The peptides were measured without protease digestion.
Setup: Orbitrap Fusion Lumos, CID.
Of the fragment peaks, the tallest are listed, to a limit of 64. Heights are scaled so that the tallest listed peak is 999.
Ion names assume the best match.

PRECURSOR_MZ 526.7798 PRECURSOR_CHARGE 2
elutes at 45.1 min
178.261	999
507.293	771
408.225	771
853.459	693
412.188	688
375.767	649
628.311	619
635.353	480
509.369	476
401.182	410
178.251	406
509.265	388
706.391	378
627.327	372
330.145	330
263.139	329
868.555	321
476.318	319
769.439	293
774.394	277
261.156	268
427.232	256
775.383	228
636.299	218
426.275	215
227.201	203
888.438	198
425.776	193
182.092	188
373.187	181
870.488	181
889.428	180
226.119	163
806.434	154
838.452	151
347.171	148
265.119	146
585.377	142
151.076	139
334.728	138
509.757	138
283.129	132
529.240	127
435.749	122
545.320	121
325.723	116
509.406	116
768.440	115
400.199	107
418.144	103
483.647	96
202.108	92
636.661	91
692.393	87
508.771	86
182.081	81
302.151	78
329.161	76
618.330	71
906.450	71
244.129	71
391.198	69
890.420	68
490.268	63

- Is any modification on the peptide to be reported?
  No, none to report.

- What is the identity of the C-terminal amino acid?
  Lysine, written K.

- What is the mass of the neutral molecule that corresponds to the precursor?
  1051.545 Da, found by subtracting 1.00728 from the m/z and multiplying the difference by 2.

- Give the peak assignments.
  182.09 b(2)-H2O, 244.13 y(2)-NH3, 261.16 y(2), 329.16 b(3)-H2O, 330.15 b(3)-NH3, 347.17 b(3), 391.20 y(3)-NH3, 400.20 b(4)-H2O, 401.18 b(4)-NH3, 408.23 y(3), 427.23 y(7)(2+), 490.27 y(4)-NH3, 507.29 y(4), 529.24 b(5)-NH3, 618.33 y(5)-NH3, 627.33 b(6)-H2O, 628.31 b(6)-NH3, 635.35 y(5), 706.39 y(6), 774.39 b(7)-H2O, 775.38 b(7)-NH3, 853.46 y(7), 888.44 b(8)-H2O, 889.43 b(8)-NH3, 906.45 b(8)

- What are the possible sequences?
  QAFAQVFNK, probability 0.99

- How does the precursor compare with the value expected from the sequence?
  The mass error is 0.0 ppm, as the calculated m/z is 526.7798.